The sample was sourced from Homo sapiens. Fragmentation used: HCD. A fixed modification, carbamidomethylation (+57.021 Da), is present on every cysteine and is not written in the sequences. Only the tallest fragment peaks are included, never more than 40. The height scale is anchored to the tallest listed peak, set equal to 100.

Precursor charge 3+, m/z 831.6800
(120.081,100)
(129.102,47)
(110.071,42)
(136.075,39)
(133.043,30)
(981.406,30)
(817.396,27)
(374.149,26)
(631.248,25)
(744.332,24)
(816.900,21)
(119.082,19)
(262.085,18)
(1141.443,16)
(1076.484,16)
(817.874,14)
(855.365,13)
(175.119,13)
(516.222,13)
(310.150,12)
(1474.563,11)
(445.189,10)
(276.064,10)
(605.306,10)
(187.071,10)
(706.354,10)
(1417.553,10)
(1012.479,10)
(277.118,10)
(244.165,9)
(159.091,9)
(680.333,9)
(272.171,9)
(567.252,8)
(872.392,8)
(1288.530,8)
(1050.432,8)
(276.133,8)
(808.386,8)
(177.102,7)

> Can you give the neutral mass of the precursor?
Subtract 1.00728 from the m/z and multiply the result by 3: 2492.018 Da.

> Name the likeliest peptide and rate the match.
1. VREGYTCDCFEGFQLDAAHM[Oxidation]A - very strong

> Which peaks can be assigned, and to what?
y3+ 374.149, y4+ 445.189, y5+ 516.222, y6+ 631.248, y7+ 744.332, y8+ 872.392, y10+ 1076.484, b5+ 605.306, b6+ 706.354, b8+ 981.406, b9+ 1141.443, b10+ 1288.530, b11+ 1417.553, b12+ 1474.563, y3-CH4SO+ 310.150, y6-CH4SO+ 567.252, y7-CH4SO+ 680.333, y8-NH3+ 855.365, y10-CH4SO+ 1012.479, b2-NH3++ 120.081, int EG 187.071, int TC 262.085, int CD 276.064, int FQ 276.133, int FE 277.118, imm(H) 110.071, imm(C(cam)) 133.043, imm(Y) 136.075